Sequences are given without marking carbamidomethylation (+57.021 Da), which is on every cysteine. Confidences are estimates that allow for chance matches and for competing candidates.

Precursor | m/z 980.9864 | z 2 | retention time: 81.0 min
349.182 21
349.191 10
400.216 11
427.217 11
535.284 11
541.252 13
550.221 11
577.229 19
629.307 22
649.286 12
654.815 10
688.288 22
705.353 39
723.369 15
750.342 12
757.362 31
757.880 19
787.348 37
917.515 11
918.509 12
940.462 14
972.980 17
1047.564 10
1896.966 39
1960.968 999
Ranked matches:
#1 PISENM(+15.99)VQEIVQEVMAK: highly likely
Modifications: oxidation on M6; Precursor error: -3.2 ppm; Bond coverage: 7 of 16; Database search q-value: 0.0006
Explained peaks:
y3 349.191
b4 427.217
b5 541.252
b6 688.288
y6 705.353
b7 787.348
y8 917.515
precursor 1960.968

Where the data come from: Cleavage enzyme: trypsin.